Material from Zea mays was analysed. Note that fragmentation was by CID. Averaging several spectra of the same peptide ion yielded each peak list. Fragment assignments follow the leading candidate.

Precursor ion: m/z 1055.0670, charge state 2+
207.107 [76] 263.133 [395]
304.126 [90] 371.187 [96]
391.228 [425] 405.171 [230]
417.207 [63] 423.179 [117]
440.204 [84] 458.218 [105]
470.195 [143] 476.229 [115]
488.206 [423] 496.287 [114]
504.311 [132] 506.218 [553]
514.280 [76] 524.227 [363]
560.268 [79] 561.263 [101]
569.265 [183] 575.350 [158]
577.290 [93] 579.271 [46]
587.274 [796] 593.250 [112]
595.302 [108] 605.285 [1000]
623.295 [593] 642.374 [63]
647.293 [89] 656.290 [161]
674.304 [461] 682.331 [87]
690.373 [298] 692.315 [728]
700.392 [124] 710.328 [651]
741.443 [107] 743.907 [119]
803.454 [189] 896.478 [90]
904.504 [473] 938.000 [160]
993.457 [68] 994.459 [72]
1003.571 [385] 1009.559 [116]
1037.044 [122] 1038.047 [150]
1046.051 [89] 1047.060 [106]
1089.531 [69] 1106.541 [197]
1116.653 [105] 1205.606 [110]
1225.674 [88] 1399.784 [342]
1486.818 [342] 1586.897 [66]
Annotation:
263.133,y2 +PF
391.228,y3 +K
504.311,y4 +L
575.350,y5 +A
690.373,y6 +D
803.454,y7 +L
904.504,y8 +T
1003.571,y9 +V
1116.653,y10 +I
1399.784,y12 +PW
700.392,y12^2
1486.818,y13 +S
743.907,y13^2
938.000,y17^2
423.179,b4
524.227,b5 +T
623.295,b6 +V
710.328,b7 +S
993.457,b9 +PW
1106.541,b10 +I
1205.606,b11 +V
304.126,b3-H2O
405.171,b4-H2O
506.218,b5-H2O
605.285,b6-H2O
692.315,b7-H2O
207.107,a2
595.302,a6
682.331,a7
1046.051,precursor-H2O^2
496.287,internal PWIV
994.459,b9 M+1
Sequence: SFSTTVSPWIVTLDALKPF
Estimated confidence: high
Formula: C101H153N21O28; Matched intensity: 68%; Order taken from the database: S1-F2, S3-T4, P8-W9, P18-F19